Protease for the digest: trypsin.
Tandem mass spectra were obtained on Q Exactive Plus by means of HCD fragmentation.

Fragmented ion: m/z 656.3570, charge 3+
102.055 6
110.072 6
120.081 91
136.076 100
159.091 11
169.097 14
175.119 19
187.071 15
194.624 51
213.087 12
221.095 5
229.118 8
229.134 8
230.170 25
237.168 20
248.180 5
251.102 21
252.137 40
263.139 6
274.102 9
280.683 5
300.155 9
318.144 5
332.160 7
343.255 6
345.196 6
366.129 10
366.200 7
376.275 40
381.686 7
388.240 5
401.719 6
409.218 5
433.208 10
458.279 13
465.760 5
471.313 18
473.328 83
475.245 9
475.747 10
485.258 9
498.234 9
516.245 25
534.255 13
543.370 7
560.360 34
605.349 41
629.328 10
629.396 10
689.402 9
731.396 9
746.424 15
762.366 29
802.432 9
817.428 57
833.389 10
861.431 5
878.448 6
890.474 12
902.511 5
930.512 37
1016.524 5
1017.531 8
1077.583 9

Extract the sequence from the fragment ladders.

The 3+ precursor ion, m/z 656.3570, has neutral mass 1966.049 Da.

Beginning at water plus a proton (19.018), read the y ions from the C-terminus:
y1 376.275: +357.257 = K(+229.16)
y2 473.328: +97.053 = P
y3 560.360: +87.032 = S
y4 689.402: +129.042 = E
y5 746.424: +57.022 = G
y7 890.474: +144.050 = a gap that fits G + S (order open)
The last y ion falls 1076.58 short of MH+, which corresponds to a gap of unknown composition

b series, read from the N-terminus, beginning at a proton (1.007):
b1 345.196: +344.189 = D with the terminal +229.16
b2 458.279: +113.083 = L/I
b3 605.349: +147.070 = F
b5 817.428: +212.079 = a gap that fits D + P (order open)
b6 930.512: +113.084 = L/I
b7 1077.583: +147.071 = F

The steps fix (tmt)-DLF{212.079}LF{144.050}GESPK(tmt), where a mass stands for residues that they leave open. Any L could be I.

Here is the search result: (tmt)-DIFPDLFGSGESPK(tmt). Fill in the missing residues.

212.079 Da is PD, whose residues add up to 212.080.
144.050 Da is GS, whose residues add up to 144.053.
Its calculated mass is 1966.045 Da, and the precursor gives 1966.049.

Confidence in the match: very high
Labelled peaks:
y1 376.275
y2 473.328
y2++ 237.168
y3 560.360
y3++ 280.683
y4 689.402
y5 746.424
y7 890.474
b1 345.196
b2 458.279
b3 605.349
b5 817.428
b6 930.512
b7 1077.583
a6 902.511
internal-GE 187.071
internal-PD 213.087
internal-DL 229.118
internal-SGE 274.102
internal-DLFG 433.208
Imm-E 102.055
Imm-F 120.081
tag ion 230.170